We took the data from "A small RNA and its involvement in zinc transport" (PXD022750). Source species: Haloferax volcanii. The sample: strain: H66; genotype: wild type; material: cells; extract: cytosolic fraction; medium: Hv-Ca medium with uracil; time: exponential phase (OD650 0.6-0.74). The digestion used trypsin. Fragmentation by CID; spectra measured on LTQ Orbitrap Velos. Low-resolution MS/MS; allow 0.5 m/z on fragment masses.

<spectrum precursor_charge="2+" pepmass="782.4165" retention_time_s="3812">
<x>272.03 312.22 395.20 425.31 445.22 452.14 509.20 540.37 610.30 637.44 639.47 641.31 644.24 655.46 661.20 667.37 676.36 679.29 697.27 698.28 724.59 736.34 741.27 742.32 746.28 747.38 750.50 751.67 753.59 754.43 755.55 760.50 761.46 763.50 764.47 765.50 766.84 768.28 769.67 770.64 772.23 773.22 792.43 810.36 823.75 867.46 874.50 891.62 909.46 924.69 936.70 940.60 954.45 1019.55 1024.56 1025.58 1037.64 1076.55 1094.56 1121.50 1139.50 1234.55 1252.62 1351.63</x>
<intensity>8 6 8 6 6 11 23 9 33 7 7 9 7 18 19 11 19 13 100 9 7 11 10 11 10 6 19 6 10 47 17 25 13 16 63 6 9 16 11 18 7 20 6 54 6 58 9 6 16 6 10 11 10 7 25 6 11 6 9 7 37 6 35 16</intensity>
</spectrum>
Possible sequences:
  VLVLDDVLSTGGTM(+15.99)K, near certain, 99%
Modified residues: oxidation on M14 | Formula: C67H118N16O24S | Precursor error: -2.6 ppm | Share of listed intensity explained: 64% | Bond coverage: 11 of 14 | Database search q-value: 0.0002 | Protein's organism: Haloferax volcanii | Neutral mass: 1562.818 Da | Order not shown by the fragments: V1-L2, T13-K15
Peak annotations: 312.22 is b3+ | 395.20 is y3+ | 425.31 is b4+ | 452.14 is y4+ | 509.20 is y5+ | 540.37 is b5+ | 610.30 is y6+ | 637.44 is b6-H2O+ | 655.46 is b6+ | 667.37 is y13-H2O++ | 676.36 is y13++ | 679.29 is y7-H2O+ | 697.27 is y7+ | 698.28 is y7+ isotope | 736.34 is b7-H2O+ | 754.43 is b7+ | 755.55 is b7+ isotope | 773.22 is prec-H2O++ | 792.43 is y8-H2O+ | 810.36 is y8+ | 867.46 is b8+ | 909.46 is y9+ | 954.45 is b9+ | 1024.56 is y10+ | 1025.58 is y10+ isotope | 1037.64 is b10-H2O+ | 1094.56 is b11-H2O+ | 1121.50 is y11-H2O+ | 1139.50 is y11+ | 1234.55 is y12-H2O+ | 1252.62 is y12+ | 1351.63 is y13+